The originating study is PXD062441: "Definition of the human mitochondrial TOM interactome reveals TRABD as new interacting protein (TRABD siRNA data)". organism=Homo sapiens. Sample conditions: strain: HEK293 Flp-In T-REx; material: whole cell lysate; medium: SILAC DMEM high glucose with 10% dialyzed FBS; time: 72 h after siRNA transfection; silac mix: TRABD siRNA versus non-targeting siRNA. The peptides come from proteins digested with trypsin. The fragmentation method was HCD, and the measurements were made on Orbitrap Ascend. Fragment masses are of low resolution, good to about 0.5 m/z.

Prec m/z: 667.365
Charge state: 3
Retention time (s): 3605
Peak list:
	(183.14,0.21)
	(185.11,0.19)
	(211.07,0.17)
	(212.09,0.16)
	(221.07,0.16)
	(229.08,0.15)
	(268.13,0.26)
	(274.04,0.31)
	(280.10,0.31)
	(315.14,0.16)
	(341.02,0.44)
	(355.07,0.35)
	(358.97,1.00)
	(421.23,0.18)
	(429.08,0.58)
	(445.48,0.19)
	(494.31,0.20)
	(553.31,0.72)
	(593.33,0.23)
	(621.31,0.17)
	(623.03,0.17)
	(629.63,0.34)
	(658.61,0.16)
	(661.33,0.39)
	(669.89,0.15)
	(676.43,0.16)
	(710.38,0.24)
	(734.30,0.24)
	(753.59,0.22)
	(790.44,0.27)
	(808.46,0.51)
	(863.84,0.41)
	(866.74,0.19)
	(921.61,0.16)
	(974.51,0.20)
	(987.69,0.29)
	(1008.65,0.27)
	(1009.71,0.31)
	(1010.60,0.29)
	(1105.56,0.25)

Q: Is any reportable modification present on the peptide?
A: Reportable modification: yes; carbamidomethylation on C2, a heavy SILAC label on K6 and a heavy SILAC label on K17.

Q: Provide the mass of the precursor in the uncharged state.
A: 1999.073 Da, which is the difference m/z − 1.00728 multiplied by 3.

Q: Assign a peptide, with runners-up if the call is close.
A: LC(+57.02)FLDK(+8.01)VEPHATIAEIK(+8.01) - 99%

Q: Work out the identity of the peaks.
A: y2 268.13, b2 274.04, b3 421.23, y9^2+ 494.31, a5 621.31, precursor-H2O^3+ 661.33, y12^2+ 676.43, b12^2+ 710.38, y13^2+ 734.30, y7 753.59, y14^2+ 790.44, y15^2+ 863.84, y9 987.69

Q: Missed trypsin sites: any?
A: No site was missed.

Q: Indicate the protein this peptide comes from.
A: Very-long-chain enoyl-CoA reductase (TECR, Q9NZ01), residues 17 to 33.

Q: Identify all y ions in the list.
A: y2, y7, y9, y12, y13, y14 and y15.

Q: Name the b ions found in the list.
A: b2, b3 and b12.